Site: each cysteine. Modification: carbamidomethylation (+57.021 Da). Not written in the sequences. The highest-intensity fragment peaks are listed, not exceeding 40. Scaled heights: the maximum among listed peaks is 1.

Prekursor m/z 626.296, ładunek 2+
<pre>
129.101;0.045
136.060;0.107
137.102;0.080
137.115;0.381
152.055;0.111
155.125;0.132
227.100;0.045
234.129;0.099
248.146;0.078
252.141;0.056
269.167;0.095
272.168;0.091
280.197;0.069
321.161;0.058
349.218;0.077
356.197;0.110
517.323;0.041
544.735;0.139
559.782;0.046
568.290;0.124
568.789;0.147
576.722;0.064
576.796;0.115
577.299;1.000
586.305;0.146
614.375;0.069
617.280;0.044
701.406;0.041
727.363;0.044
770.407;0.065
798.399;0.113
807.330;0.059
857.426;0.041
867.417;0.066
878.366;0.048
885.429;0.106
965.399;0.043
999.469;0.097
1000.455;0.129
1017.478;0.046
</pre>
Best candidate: R[+10.0083]LS[+79.9663]YNTASNK[+8.0142]
Confidence: 90%
Runners-up: R[+10.0083]LSYNT[+79.9663]ASNK[+8.0142], 10%
PTMs: a heavy SILAC label on R1, phosphorylation on S3 and a heavy SILAC label on K10 | Molecular formula: C36[13C]12H81N10[15N]6O20P | Explained intensity: 55% | Backbone bonds with an ion: 4 of 9 | Protein: Large ribosomal subunit protein eL34 (RPL34, P49207) | Precursor neutral mass: 1250.577 Da
Peak labels, taking the likeliest candidate:
  137.12 y1-H2O
  155.13 y1
  252.14 y2-NH3
  269.17 y2
  280.20 b2
  349.22 b3-H3PO4
  356.20 y3
  577.30 p-H3PO4^2
  617.28 p-H2O^2
  727.36 b6-H3PO4
  798.40 b7-H3PO4
  807.33 b6-H2O
  878.37 b7-H2O
  885.43 b8-H3PO4
  965.40 b8-H2O
  999.47 b9-H3PO4

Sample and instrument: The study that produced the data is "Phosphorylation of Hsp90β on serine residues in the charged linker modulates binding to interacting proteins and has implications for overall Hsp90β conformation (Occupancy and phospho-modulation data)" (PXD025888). The sample originates from Homo sapiens. Spectra were acquired on Orbitrap Fusion.